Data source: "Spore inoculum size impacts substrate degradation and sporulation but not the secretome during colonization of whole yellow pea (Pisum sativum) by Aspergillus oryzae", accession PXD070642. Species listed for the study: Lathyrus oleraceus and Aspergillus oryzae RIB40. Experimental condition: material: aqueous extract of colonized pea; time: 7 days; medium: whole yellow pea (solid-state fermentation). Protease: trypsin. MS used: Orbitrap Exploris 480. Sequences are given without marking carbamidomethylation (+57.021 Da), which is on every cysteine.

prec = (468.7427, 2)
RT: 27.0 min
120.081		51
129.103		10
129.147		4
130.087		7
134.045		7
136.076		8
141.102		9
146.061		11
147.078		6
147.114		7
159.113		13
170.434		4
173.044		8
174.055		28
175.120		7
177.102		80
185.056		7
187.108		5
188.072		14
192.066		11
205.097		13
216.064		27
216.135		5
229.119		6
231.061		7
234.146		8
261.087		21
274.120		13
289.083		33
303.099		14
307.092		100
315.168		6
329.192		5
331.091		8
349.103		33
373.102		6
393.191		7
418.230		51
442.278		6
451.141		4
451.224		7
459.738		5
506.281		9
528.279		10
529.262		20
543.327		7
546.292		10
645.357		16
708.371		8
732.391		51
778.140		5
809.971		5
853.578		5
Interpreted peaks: 147.11: y1 +K, 234.15: y2 +S, 418.23: y4 +PS, 546.29: y5 +Q, 645.36: y6 +V, 732.39: y7 +S, 205.10: b2 +GF, 129.10: y1-H2O, 130.09: y1-NH3, 216.14: y2-H2O, 528.28: y5-H2O, 529.26: y5-NH3, 274.12: b3-H2O, 177.10: a2, 459.74: parent-H2O(2+), 159.11: internal SV-CO, 187.11: internal SV, 315.17: internal SVQ, 120.08: imm(F)
Possible peptides:
1. GFSVQPSSK - 0.99
Modifications: none; Theoretical neutral mass: 935.4712 Da; Precursor error: -0.4 ppm; Intensity explained: 46%; Bonds covered: 6 of 8; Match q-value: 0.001; Organism: Aspergillus oryzae; Observed mass: 935.471 Da; Stretches of unproven order: G1-F2, P6-S7